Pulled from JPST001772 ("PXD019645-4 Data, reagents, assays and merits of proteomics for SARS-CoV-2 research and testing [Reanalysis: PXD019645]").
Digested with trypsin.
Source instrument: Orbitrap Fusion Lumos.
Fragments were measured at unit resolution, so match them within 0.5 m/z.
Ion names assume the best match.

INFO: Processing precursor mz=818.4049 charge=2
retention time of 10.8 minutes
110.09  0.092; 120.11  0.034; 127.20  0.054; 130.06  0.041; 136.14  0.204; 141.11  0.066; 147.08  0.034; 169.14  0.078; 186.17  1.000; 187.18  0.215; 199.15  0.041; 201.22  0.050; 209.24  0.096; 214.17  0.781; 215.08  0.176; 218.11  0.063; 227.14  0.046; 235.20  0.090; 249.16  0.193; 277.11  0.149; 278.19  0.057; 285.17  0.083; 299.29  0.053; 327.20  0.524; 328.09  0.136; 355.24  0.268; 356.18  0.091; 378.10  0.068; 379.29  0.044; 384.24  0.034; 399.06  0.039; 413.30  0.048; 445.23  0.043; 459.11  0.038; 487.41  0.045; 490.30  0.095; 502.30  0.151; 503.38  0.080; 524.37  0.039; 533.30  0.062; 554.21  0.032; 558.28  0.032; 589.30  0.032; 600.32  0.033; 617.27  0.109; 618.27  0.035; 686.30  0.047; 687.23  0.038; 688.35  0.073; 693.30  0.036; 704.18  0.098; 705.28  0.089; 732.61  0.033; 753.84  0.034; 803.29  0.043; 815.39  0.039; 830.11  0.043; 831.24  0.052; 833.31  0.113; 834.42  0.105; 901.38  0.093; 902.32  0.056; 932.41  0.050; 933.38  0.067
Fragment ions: {"147.08": "y1 +K", "218.11": "y2 +A", "355.24": "y3 +H", "502.30": "y4 +F", "617.27": "y5 +D", "833.31": "y7 +ES", "524.37": "y9^2 +DV", "214.17": "b2 +NV", "327.20": "b3 +L", "490.30": "b4 +Y", "589.30": "b5 +V", "130.06": "y1-NH3", "201.22": "y2-NH3", "600.32": "y5-NH3", "815.39": "y7-H2O", "186.17": "a2", "299.29": "a3", "704.18": "y6 or b6", "110.09": "immonium H", "120.11": "immonium F", "136.14": "immonium Y", "356.18": "y3 13C", "618.27": "y5 13C"}
Suggested sequence: NVLYVDVESDFHAK
Confidence: secure
Could also be: none found
Mods: none | Precursor error: +0.7 ppm | Cleavages seen: 10 of 13 | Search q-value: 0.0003 | Neutral mass: 1634.795 Da